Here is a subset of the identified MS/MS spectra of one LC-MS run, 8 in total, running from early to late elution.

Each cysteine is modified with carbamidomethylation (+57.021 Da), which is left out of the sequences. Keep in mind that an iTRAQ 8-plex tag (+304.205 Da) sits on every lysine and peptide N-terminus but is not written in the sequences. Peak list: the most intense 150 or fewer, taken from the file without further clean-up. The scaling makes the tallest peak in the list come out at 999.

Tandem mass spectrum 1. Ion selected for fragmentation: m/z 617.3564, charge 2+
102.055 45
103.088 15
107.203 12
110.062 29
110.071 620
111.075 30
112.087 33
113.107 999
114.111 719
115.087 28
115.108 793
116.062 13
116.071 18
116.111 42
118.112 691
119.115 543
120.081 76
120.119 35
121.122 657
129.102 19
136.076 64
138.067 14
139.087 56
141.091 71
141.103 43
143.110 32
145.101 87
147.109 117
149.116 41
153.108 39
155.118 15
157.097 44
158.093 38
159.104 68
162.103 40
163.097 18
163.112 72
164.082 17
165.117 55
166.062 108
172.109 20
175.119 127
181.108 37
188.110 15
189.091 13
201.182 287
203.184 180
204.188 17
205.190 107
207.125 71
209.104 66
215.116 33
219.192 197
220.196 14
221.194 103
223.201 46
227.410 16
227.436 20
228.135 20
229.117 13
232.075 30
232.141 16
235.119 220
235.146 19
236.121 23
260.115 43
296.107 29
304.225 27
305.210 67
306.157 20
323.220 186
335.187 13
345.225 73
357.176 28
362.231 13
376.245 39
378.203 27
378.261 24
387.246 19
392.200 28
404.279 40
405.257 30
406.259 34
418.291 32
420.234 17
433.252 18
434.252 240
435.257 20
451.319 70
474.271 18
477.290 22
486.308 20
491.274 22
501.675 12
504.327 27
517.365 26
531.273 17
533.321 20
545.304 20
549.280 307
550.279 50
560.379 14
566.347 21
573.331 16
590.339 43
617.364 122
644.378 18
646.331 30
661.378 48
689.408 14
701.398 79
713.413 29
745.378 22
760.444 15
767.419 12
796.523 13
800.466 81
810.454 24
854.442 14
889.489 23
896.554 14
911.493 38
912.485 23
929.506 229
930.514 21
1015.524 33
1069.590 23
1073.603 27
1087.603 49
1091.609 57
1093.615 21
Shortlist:
- EVGAVELGR, very high
Molecular formula: C46[13C]7H92N15[15N]O17
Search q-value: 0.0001
Measured neutral mass: 1232.698 Da
Annotation: 113.107 reporter | 115.108 reporter | 114.111 reporter | 118.112 reporter | 121.122 reporter | 119.115 reporter | 434.252 b1 | 175.119 y1 | 800.466 y8 | 701.398 y7 | 345.225 y3 | 305.210 tag ion | 661.378 b4 | 102.055 E immonium | 590.339 b3 | 116.111 reporter | 158.093 y1-NH3 | 120.119 reporter | 406.259 a1 | 215.116 y2-NH3 | 112.087 R-NH3 immonium | 889.489 b6 | 533.321 b2 | 435.257 b1+i | 474.271 y4 | 644.378 y6 | 232.141 y2 | 573.331 y5 | 760.444 b5

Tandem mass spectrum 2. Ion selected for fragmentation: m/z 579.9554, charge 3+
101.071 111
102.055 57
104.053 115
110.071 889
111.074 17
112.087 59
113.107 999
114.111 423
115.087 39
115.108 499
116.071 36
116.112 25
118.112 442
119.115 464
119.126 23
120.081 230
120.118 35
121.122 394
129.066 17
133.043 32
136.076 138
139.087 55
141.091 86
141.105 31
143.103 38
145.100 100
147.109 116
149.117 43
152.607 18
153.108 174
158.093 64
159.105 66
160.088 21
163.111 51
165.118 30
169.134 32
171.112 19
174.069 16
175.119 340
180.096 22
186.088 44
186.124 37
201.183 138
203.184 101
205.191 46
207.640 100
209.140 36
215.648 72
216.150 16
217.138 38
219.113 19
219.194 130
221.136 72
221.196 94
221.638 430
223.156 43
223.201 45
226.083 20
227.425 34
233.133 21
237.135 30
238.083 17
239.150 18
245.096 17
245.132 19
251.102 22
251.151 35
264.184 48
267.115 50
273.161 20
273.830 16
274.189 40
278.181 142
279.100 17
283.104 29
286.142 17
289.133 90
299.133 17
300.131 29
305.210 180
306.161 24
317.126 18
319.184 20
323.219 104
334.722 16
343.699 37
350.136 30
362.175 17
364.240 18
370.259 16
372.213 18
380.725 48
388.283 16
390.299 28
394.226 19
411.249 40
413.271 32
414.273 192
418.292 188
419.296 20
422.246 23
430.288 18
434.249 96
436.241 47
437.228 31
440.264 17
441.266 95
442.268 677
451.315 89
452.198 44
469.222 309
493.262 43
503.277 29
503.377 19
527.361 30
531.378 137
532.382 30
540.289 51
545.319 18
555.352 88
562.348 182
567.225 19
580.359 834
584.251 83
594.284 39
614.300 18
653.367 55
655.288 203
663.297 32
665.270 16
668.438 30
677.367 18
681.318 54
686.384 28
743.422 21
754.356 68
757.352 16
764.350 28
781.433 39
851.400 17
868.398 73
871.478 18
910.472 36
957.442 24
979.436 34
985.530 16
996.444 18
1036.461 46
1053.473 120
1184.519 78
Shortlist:
- ECSFEQLEHVR, very high
Molecular formula: C67[13C]7H116N21[15N]O24S
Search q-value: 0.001
Measured neutral mass: 1736.844 Da
Annotation: 113.107 reporter | 110.071 H immonium | 115.108 reporter | 119.115 reporter | 118.112 reporter | 114.111 reporter | 121.122 reporter | 175.119 y1 | 101.071 Q immonium | 434.249 b1 | 158.093 y1-NH3 | 112.087 R-NH3 immonium | 102.055 E immonium | 653.367 y5 | 681.318 b3 | 540.289 y4 | 274.189 y2 | 411.249 y3 | 594.284 b2 | 781.433 y6 | 910.472 y7 | 120.118 reporter | 133.043 C(cam) immonium | 663.297 b3-H2O | 116.112 reporter | 957.442 b5 | 394.226 y3-NH3 | 111.074 H immonium+i
Apparently also in the isolation window: HIMGQNVADYMR (3+, m/z 580.29): 306.161 y2 | 469.222 y3 | 555.352 b2 | 584.251 y4 | 655.288 y5 | 743.422 b4 | 754.356 y6 | 868.398 y7 | 871.478 b5 | 1053.473 y9 | 1184.519 y10

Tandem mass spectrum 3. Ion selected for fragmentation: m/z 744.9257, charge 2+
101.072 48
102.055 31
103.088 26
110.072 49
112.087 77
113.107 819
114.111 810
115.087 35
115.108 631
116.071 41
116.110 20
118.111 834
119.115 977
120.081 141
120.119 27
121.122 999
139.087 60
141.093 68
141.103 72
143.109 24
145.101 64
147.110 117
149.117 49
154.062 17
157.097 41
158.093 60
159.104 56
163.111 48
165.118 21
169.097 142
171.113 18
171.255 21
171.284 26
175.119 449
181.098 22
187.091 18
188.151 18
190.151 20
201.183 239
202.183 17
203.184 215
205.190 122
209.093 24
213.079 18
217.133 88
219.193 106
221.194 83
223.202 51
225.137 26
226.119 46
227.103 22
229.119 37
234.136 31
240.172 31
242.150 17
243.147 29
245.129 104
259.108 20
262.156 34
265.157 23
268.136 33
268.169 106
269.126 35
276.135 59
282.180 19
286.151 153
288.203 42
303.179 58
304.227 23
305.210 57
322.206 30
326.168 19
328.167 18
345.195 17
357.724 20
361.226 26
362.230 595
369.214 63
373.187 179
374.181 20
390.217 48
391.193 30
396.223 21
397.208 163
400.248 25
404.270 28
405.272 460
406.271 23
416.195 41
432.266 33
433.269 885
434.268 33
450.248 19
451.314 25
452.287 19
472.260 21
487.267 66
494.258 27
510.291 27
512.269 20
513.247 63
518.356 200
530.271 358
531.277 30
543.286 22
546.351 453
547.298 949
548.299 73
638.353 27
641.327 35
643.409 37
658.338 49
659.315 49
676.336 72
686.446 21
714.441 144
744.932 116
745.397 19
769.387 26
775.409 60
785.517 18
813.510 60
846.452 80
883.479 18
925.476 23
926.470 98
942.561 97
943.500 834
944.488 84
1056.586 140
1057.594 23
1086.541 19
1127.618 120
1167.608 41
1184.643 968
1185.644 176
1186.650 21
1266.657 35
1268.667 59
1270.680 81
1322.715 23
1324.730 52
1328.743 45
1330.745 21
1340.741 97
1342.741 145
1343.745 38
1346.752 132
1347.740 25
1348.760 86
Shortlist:
- GALPAVEPFQR, very high
Molecular formula: C61[13C]7H109N18[15N]O18
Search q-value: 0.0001
Protein's organism: Capra hircus
Measured neutral mass: 1487.837 Da
Annotation: 121.122 reporter | 119.115 reporter | 547.298 y4 | 433.269 b2 | 118.111 reporter | 943.500 y8 | 113.107 reporter | 114.111 reporter | 115.108 reporter | 362.230 b1 | 405.272 a2 | 546.351 b3 | 175.119 y1 | 530.271 y4-NH3 | 518.356 a3 | 373.187 PFQ internal | 397.208 PAVE internal | 286.151 y2-NH3 | 714.441 b5 | 169.097 PA internal | 1056.586 y9 | 1127.618 y10 | 245.129 PF internal | 926.470 y8-NH3 | 942.561 b7 | 217.133 PF-CO internal | 846.452 y7 | 112.087 R-NH3 immonium | 548.299 y4+i | 141.103 PA-CO internal | 676.336 y5 | 158.093 y1-NH3 | 775.409 y6 | 813.510 b6 | 276.135 FQ internal | 303.179 y2 | 305.210 tag ion | 659.315 y5-NH3 | 658.338 y5-H2O | 101.072 Q immonium | 643.409 b4 | 229.119 VE internal | 641.327 PAVEPF internal | 434.268 b2+i | 102.055 E immonium | 531.277 y4-NH3+i | 120.119 reporter | 494.258 PAVEP internal | 209.093 EP-H2O internal | 1057.594 y9+i | 925.476 y8-H2O | 227.103 EP internal | 686.446 a5 | 472.260 y8(2+) | 116.110 reporter | 450.248 y3 | 282.180 ALP internal | 785.517 a6 | 171.113 AV internal

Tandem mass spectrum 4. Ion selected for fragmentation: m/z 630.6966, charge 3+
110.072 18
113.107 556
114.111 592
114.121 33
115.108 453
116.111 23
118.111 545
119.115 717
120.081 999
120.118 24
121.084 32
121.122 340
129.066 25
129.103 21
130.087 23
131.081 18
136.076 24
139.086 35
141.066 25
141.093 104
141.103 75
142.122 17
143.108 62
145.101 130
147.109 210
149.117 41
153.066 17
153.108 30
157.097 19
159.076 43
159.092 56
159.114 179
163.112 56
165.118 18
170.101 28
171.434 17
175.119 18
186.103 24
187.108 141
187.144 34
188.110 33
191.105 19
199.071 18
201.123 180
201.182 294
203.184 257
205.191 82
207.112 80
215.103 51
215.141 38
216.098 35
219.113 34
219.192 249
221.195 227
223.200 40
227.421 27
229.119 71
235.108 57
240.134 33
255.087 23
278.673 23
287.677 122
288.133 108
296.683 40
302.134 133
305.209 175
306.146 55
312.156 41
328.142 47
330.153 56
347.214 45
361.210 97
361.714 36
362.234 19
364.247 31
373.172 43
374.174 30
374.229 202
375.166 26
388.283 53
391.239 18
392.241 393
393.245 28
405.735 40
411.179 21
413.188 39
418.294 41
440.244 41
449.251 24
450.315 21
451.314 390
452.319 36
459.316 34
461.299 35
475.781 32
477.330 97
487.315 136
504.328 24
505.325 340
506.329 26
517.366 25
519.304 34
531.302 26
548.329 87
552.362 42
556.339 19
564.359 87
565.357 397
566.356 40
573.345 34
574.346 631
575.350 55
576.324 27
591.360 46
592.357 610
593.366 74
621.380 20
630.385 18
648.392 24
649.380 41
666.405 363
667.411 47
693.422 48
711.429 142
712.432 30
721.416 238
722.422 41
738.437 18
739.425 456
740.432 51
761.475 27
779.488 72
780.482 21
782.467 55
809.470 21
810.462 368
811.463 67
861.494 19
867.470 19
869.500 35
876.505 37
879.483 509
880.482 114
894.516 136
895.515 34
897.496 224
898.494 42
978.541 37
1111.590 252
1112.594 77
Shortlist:
- SISFASVDLTNK, very high
Molecular formula: C70[13C]14H140N20[15N]2O26
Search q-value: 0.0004
Measured neutral mass: 1889.068 Da
Annotation: 119.115 reporter | 574.346 b3-H2O | 592.357 b3 | 114.111 reporter | 113.107 reporter | 118.111 reporter | 879.483 b6-H2O | 739.425 b4 | 115.108 reporter | 565.357 y2 | 392.241 b1 | 451.314 y1 | 810.462 b5 | 666.405 y3 | 505.325 b2 | 121.122 reporter | 1111.590 b8 | 721.416 b4-H2O | 897.496 b6 | 201.123 IS internal | 305.209 tag ion | 711.429 a4 | 187.108 SV internal | 487.315 b2-H2O | 894.516 y5 | 302.134 SVD internal | 880.482 b6-H2O+i | 288.133 SFA-H2O internal | 477.330 a2 | 548.329 y2-NH3 | 564.359 a3 | 207.112 SF-CO internal | 1112.594 b8+i | 779.488 y4 | 229.119 DL internal | 811.463 b5+i | 235.108 SF internal | 782.467 a5 | 575.350 b3-H2O+i | 306.146 SFA internal | 215.103 VD internal | 740.432 b4+i | 667.411 y3+i | 159.076 AS internal | 373.172 ASVD internal | 898.494 b6+i | 722.422 b4-H2O+i | 649.380 y3-NH3 | 566.356 y2+i | 978.541 b7-H2O | 876.505 y5-H2O | 452.319 y1+i | 216.098 TN internal | 869.500 a6 | 895.515 y5+i | 219.113 FA internal | 114.121 reporter | 188.110 SV internal+i | 364.247 a1 | 712.432 a4+i | 393.245 b1+i | 761.475 y4-H2O | 576.324 y8(2+) | 506.329 b2+i | 141.066 AS-H2O internal | 648.392 y3-H2O | 120.118 reporter | 116.111 reporter | 131.081 AS-CO internal

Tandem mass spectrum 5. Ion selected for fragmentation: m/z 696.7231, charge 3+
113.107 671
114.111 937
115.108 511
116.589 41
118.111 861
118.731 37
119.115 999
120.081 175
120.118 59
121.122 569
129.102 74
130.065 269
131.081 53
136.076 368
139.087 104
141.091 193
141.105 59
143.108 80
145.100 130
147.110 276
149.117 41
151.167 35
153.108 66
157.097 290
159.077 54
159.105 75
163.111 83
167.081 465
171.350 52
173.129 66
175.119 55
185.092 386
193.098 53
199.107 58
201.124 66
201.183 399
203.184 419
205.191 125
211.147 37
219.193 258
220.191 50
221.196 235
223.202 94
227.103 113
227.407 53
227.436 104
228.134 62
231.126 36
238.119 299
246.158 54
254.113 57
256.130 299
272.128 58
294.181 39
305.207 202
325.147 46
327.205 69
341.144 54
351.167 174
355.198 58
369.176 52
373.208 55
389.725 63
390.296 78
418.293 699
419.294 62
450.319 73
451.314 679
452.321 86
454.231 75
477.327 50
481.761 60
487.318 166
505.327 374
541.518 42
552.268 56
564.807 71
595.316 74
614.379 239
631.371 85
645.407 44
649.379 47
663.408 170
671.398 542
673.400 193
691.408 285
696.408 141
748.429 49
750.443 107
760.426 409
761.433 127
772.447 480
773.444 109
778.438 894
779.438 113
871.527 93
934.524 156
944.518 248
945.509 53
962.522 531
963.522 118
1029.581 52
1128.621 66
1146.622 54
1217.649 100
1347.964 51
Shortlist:
- LSWSPSPSAVTGYK, very high
Molecular formula: C82[13C]14H150N22[15N]2O27
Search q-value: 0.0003
Protein's organism: Capra hircus
Measured neutral mass: 2087.147 Da
Annotation: 119.115 reporter | 114.111 reporter | 778.438 b4 | 118.111 reporter | 418.293 b1 | 451.314 y1 | 113.107 reporter | 121.122 reporter | 671.398 y3 | 962.522 b6 | 115.108 reporter | 772.447 y4 | 167.081 SP-H2O internal | 760.426 b4-H2O | 185.092 SP internal | 505.327 b2 | 136.076 Y immonium | 256.130 PSA internal | 238.119 PSA-H2O internal | 157.097 SP-CO internal | 691.408 b3 | 944.518 b6-H2O | 614.379 y2 | 673.400 b3-H2O | 663.408 a3 | 487.318 b2-H2O | 934.524 a6 | 761.433 b4-H2O+i | 963.522 b6+i | 779.438 b4+i | 773.444 y4+i | 750.443 a4 | 1217.649 b9 | 871.527 y5 | 452.321 y1+i | 390.296 a1 | 173.129 VT-CO internal | 201.124 VT internal | 419.294 b1+i | 120.118 reporter | 355.198 PSAV internal | 159.077 SA internal | 1146.622 b8 | 131.081 SA-CO internal | 1029.581 y7 | 369.176 SPSP internal | 477.327 a2

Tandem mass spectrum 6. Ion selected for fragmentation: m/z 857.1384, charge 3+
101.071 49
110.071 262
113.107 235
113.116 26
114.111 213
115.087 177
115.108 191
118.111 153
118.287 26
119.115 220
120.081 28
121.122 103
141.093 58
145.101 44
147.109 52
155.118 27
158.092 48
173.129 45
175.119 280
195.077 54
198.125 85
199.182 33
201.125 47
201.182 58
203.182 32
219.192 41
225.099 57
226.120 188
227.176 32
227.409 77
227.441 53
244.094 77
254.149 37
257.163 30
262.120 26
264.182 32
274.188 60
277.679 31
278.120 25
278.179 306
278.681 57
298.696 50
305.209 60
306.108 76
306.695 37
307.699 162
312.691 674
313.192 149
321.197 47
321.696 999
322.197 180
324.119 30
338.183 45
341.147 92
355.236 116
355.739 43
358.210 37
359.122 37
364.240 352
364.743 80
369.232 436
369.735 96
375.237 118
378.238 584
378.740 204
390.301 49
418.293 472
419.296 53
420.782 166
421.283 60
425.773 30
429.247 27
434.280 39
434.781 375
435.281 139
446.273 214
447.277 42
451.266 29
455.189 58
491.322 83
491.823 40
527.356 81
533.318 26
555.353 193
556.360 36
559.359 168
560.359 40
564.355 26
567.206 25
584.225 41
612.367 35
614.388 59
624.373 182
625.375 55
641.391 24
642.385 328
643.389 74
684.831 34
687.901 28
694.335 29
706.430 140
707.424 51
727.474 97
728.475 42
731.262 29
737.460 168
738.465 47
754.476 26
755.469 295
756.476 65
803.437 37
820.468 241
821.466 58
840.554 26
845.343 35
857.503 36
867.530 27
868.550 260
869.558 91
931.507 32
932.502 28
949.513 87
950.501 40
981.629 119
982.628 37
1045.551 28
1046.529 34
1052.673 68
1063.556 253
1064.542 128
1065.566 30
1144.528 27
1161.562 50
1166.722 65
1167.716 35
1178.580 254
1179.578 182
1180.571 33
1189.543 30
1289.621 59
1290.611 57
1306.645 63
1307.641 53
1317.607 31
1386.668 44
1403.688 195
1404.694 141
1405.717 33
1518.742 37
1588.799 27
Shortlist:
- LHSIILANPQDNENFIATVR, very high
Molecular formula: C107[13C]7H185N32[15N]O34
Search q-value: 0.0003
Measured neutral mass: 2568.393 Da
Annotation: 321.696 b3(2+) | 312.691 b3-H2O(2+) | 378.238 b4(2+) | 418.293 b1 | 369.232 b4-H2O(2+) | 434.781 b5(2+) | 642.385 b3 | 278.179 b2(2+) | 755.469 b4 | 175.119 y1 | 110.071 H immonium | 868.550 b5 | 1178.580 y10 | 1063.556 y9 | 820.468 y7 | 113.107 reporter | 119.115 reporter | 446.273 y4 | 114.111 reporter | 378.740 b4(2+)+i | 1403.688 y12 | 555.353 b2 | 115.108 reporter | 226.120 PQ internal | 624.373 b3-H2O | 1179.578 y10+i | 322.197 b3(2+)+i | 559.359 y5 | 737.460 b4-H2O | 118.111 reporter | 313.192 b3-H2O(2+)+i | 1404.694 y12+i | 706.430 y6 | 435.281 b5(2+)+i | 981.629 b6 | 375.237 y3 | 121.122 reporter | 727.474 a4 | 369.735 b4-H2O(2+)+i | 341.147 PQD internal | 869.558 b5+i | 949.513 y8 | 198.125 PQ-CO internal | 491.322 b6(2+) | 527.356 a2 | 244.094 QD internal | 643.389 b3+i | 1052.673 b7 | 756.476 b4+i | 1166.722 b8 | 1306.645 y11 | 274.188 y2 | 1289.621 y11-NH3 | 614.388 a3 | 455.189 NPQD internal | 821.466 y7+i | 278.681 b2(2+)+i | 225.099 HS internal | 625.375 b3-H2O+i | 419.296 b1+i | 1307.641 y11+i | 1161.562 y10-NH3 | 390.301 a1 | 101.071 Q immonium | 158.092 y1-NH3 | 201.125 SI internal | 738.465 b4-H2O+i | 173.129 SI-CO internal | 338.183 HSI internal | 1386.668 y12-NH3 | 447.277 y4+i | 728.475 a4+i | 491.823 b6(2+)+i | 560.359 y5+i | 803.437 y7-NH3 | 982.628 b6+i | 358.210 y3-NH3 | 359.122 DNE internal | 556.360 b2+i | 1167.716 b8+i | 1046.529 y9-NH3 | 1180.571 y10+2i | 199.182 II-CO internal | 227.176 II internal | 931.507 y8-H2O | 425.773 b5-H2O(2+) | 257.163 y2-NH3 | 451.266 HSII internal | 1045.551 y9-H2O | 687.901 b10-NH3(2+) | 932.502 y8-H2O+i | 429.247 y4-NH3 | 1588.799 y14 | 113.116 reporter | 262.120 NF internal | 840.554 a5

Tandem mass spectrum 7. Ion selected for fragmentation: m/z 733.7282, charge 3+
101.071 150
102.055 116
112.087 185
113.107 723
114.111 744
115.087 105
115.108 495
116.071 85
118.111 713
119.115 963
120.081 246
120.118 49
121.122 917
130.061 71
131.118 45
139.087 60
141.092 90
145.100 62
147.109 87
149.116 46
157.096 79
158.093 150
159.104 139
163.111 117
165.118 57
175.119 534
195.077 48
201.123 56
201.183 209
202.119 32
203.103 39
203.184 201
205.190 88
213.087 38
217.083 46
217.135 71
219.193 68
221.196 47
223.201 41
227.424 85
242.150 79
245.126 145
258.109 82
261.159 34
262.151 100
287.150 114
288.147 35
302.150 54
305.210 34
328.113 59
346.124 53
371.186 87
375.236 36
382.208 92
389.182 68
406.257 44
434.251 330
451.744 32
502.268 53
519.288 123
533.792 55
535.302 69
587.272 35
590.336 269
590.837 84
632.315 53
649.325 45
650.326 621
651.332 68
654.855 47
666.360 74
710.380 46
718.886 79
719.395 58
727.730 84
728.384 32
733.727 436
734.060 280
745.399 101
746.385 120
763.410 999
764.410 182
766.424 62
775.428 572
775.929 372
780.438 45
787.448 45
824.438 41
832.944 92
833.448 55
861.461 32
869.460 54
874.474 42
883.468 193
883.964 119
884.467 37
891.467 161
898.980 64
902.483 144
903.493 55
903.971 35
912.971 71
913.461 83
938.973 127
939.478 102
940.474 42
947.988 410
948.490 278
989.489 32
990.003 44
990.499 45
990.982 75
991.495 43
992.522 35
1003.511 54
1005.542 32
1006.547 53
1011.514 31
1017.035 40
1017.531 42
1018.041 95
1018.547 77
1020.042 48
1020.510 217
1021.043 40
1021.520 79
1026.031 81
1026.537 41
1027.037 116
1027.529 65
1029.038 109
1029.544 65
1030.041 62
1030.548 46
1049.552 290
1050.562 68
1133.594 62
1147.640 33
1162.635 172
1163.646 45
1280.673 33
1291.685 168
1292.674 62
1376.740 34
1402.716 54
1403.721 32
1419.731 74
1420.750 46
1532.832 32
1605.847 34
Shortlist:
- ETDLQELFRPFGSISR, very high
Molecular formula: C91[13C]7H155N26[15N]O30
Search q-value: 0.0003
Protein's organism: Capra hircus
Measured neutral mass: 2198.163 Da
Annotation: 763.410 b4 | 119.115 reporter | 121.122 reporter | 114.111 reporter | 113.107 reporter | 118.111 reporter | 650.326 b3 | 775.428 y13(2+) | 175.119 y1 | 115.108 reporter | 733.727 parent(3+) | 775.929 y13(2+)+i | 434.251 b1 | 1049.552 y9-NH3 | 734.060 parent(3+)+i | 590.336 y10(2+) | 1020.510 b6 | 883.468 y15(2+) | 112.087 R-NH3 immonium | 764.410 b4+i | 1162.635 y10-NH3 | 1291.685 y11-NH3 | 891.467 b5 | 158.093 y1-NH3 | 101.071 Q immonium | 245.126 y2-NH3 | 902.483 y8-NH3 | 519.288 y5 | 746.385 y7-NH3 | 883.964 y15(2+)+i | 102.055 E immonium | 745.399 b4-H2O | 262.151 y2 | 832.944 y14(2+) | 382.208 y7(2+) | 590.837 y10(2+)+i | 727.730 parent-H2O(3+) | 258.109 QE internal | 242.150 LQ internal | 1021.520 b6+i | 718.886 b9(2+) | 1419.731 b9-NH3 | 666.360 y6 | 912.971 b13(2+) | 535.302 b2 | 1050.562 y9-NH3+i | 389.182 PFGS internal | 651.332 b3+i | 766.424 y13-H2O(2+) | 1133.594 b7 | 719.395 b9(2+)+i | 201.123 SI internal | 833.448 y14(2+)+i | 903.493 y8-NH3+i | 533.792 y9(2+) | 302.150 PFG internal | 869.460 b12(2+) | 502.268 y5-NH3 | 632.315 b3-H2O | 120.118 reporter | 654.855 y11(2+) | 217.083 TD internal | 710.380 b9-NH3(2+) | 649.325 y6-NH3 | 1163.646 y10-NH3+i | 406.257 a1 | 874.474 y15-H2O(2+) | 824.438 y14-NH3(2+) | 884.467 y15(2+)+2i | 375.236 y3 | 903.971 b13-H2O(2+) | 992.522 a6 | 261.159 LF internal | 305.210 tag ion | 1280.673 b8 | 1532.832 y13-NH3 | 451.744 y8-NH3(2+)

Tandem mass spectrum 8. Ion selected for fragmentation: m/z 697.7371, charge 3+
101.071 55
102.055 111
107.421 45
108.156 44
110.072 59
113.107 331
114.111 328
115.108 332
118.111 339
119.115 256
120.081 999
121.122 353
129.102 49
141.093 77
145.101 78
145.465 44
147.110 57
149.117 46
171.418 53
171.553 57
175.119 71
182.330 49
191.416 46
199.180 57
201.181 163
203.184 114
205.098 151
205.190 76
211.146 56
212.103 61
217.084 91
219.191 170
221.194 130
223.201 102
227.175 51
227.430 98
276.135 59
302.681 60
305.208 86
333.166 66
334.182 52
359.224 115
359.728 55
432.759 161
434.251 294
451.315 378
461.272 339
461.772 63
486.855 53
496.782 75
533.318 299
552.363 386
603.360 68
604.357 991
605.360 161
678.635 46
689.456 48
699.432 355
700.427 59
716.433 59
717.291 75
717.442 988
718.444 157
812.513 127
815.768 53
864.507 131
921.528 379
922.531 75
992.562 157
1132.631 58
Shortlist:
- EVAIFGAASELFTK, very high
Molecular formula: C83[13C]14H155N21[15N]2O27
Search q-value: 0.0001
Protein's organism: Capra hircus
Measured neutral mass: 2090.189 Da
Annotation: 604.357 b3 | 717.442 b4 | 552.363 y2 | 921.528 b6 | 451.315 y1 | 699.432 y3 | 121.122 reporter | 118.111 reporter | 115.108 reporter | 113.107 reporter | 114.111 reporter | 533.318 b2 | 434.251 b1 | 119.115 reporter | 605.360 b3+i | 992.562 b7 | 718.444 b4+i | 205.098 FG internal | 864.507 b5 | 812.513 y4 | 102.055 E immonium | 305.208 tag ion | 922.531 b6+i | 1132.631 b9-H2O

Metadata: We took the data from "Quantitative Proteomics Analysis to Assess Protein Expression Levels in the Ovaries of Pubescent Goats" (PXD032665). The sample was taken from Capra hircus. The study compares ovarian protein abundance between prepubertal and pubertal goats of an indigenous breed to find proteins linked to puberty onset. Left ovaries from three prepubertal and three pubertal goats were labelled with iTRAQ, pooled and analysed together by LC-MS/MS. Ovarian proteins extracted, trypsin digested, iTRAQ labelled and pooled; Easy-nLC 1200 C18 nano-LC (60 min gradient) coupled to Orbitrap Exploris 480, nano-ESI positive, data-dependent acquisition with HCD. Recorded for this sample: strain: Anhui white goat; material: ovary; itraq mix: prepubertal and pubertal ovaries. Proteins were cut into peptides with trypsin.